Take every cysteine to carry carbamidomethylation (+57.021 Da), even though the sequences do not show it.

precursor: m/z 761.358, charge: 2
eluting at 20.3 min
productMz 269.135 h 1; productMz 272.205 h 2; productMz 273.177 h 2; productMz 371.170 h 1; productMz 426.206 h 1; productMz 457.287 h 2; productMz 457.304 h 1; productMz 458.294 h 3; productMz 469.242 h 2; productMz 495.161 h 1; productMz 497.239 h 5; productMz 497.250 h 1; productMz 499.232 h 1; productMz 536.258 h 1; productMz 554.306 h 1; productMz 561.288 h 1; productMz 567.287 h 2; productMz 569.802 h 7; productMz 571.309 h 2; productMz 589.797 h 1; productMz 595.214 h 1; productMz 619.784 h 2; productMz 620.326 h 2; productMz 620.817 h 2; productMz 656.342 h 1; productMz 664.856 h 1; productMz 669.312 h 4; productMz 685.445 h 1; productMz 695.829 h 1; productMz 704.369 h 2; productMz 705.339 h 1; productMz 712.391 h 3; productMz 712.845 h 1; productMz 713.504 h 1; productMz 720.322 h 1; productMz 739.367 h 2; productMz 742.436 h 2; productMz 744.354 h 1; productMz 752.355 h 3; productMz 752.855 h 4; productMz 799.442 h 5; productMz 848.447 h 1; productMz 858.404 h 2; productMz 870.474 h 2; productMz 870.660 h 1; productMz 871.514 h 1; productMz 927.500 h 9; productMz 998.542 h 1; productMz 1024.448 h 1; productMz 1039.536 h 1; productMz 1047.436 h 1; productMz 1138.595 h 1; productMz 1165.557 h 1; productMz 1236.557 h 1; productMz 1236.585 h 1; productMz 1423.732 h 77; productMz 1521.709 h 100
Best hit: (ac)-AATAS(ph)AGAGGIDGKPR [98%]
PTMs: acetylation on the N-terminus and phosphorylation on S5
Chemical formula: C59H101N20O25P
Theoretical neutral mass: 1520.6984 Da
Explained intensity: 54%
Bond coverage: 8 of 15
From protein: Mitochondrial 2-oxoglutarate/malate carrier protein (SLC25A11, Q02978)
Organism: Homo sapiens
Peak labels:
  426.206 b5-H3PO4
  457.287 y4
  497.239 b6-H3PO4
  554.306 y5-H2O
  569.802 y13-H3PO4^2
  595.214 b6
  620.326 y14-H3PO4^2
  669.312 y14^2
  695.829 y15-H2O^2
  752.355 parent-H2O^2
  752.855 parent-NH3^2
  799.442 y8
  870.474 y9
  927.500 y10
  998.542 y11
  1138.595 y13-H3PO4
  1165.557 y12
  1236.585 y13
  1521.709 parent

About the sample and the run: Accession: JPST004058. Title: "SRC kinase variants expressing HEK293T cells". Biological source: Homo sapiens. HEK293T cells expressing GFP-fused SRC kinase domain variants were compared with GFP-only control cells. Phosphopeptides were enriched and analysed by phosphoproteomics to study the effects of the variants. Proteins were cut into peptides with trypsin.